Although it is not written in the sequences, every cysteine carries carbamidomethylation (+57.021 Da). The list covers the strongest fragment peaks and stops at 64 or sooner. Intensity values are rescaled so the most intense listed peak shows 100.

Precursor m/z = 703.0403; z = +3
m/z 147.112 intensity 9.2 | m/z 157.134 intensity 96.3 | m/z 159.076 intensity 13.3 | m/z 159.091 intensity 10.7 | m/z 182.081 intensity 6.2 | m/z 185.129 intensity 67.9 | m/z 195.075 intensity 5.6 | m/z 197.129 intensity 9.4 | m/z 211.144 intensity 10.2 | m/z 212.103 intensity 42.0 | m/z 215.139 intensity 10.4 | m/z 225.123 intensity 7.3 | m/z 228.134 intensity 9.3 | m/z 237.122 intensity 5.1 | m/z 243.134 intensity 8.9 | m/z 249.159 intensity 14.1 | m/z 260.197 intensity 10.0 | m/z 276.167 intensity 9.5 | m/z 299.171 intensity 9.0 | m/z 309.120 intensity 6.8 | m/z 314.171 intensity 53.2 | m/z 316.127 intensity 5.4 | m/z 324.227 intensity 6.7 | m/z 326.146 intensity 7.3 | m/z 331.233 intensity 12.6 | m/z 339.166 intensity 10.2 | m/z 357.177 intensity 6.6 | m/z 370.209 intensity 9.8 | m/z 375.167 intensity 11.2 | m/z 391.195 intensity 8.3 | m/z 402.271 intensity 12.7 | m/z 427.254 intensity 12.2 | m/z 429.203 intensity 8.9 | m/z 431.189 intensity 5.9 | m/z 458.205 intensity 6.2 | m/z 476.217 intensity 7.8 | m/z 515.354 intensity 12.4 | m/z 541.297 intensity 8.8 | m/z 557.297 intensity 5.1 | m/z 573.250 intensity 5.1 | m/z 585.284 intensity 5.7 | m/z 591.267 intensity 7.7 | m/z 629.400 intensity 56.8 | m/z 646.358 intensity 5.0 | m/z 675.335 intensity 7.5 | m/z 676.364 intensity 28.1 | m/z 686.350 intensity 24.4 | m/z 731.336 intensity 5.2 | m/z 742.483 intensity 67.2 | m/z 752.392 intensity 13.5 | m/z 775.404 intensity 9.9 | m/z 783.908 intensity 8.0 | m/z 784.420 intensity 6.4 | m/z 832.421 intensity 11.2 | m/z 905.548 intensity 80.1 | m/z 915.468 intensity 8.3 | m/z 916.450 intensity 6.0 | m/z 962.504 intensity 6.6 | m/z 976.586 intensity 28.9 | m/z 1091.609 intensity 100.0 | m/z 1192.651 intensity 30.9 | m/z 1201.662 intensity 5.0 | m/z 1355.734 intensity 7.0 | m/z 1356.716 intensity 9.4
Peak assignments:
ion	m/z
y1	147.11
a2	157.13
b2	185.13
internal NP	212.10
internal IE-CO	215.14
internal IE-H2O	225.12
internal IN	228.13
internal IE	243.13
y2	260.20
internal NLA	299.17
b3	314.17
internal NPN	326.15
y3	331.23
internal EIN-H2O	339.17
internal EIN	357.18
internal NLAA	370.21
internal PNY	375.17
internal YLN	391.20
y4	402.27
b4	427.25
internal PNYT	476.22
y5	515.35
b5	541.30
y6	629.40
y7	742.48
b7	752.39
y14-NH3^2+	775.40
y14^2+	783.91
y15-NH3^2+	832.42
y8	905.55
y9	976.59
y10	1091.61
y11	1192.65
First choice: AIEINPNYTN(+0.98)AYLNLAALK
Conf.: 99%
Also possible: nothing close
Molecular formula: C96H151N23O30
Calculated monoisotopic mass: 2106.0997 Da
Mass error: -0.3 ppm
Cleavages seen: 16 of 18
Order taken from the database: A1-I2, P6-N7

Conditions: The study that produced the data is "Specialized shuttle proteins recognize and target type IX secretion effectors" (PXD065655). Taxon: Flavobacterium johnsoniae. Recorded for this sample: strain: CJ1827 (streptomycin-resistant derivative of ATCC 17061); material: cell lysate; medium: Casitone Yeast Extract (CYE); extract: anti-GFP co-immunoprecipitation after DSSO cross-linking. Protein digestion was performed with trypsin. The spectra were recorded on Q Exactive Plus. The software merged each recognised isotope cluster into one peak at charge 1.